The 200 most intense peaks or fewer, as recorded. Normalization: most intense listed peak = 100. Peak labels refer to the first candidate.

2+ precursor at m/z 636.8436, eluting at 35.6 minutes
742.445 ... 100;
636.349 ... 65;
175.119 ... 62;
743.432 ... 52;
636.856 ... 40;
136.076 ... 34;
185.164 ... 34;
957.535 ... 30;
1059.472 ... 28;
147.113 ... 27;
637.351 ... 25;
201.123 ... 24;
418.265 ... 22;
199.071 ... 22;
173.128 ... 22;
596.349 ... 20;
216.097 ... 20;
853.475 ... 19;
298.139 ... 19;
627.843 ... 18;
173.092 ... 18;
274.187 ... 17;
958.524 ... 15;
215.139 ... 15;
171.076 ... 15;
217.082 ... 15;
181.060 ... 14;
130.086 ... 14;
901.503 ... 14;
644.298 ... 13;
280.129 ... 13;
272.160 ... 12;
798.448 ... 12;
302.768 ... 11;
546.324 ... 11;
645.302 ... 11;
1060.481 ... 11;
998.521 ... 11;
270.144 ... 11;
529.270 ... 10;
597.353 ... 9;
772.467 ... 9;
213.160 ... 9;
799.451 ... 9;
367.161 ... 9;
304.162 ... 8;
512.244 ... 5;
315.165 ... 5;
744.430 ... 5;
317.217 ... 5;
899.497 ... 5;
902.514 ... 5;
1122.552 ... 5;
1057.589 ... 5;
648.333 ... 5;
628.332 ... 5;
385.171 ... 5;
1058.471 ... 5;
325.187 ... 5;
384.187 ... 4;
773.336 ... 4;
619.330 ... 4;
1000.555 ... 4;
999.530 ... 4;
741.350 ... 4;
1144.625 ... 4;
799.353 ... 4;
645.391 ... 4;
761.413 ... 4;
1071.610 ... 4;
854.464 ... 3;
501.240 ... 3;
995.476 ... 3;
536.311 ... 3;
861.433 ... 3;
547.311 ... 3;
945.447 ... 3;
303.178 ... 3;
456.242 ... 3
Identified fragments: {"130.086": "y1-NH3", "147.113": "y1", "199.071": "b2-NH3", "216.097": "b2", "272.160": "TGL internal", "298.139": "b3-NH3", "315.165": "b3", "317.217": "y3", "325.187": "PVQ internal", "384.187": "b4-H2O", "385.171": "b4-NH3", "418.265": "y4", "546.324": "y5", "627.843": "parent-H2O++", "628.332": "parent-NH3++", "645.391": "y6", "742.445": "y7", "853.475": "y8-H2O", "854.464": "y8-NH3", "958.524": "y9", "995.476": "b10-H2O", "1057.589": "y10", "1144.625": "y11"}
Rank 1: QSVSQ[+0.9840]PVQTGLK, 45% / QSVSQPVQ[+0.9840]TGLK, 25%
Measured neutral mass: 1271.673 Da

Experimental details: Cleaved with trypsin. Which instrument? Q Exactive.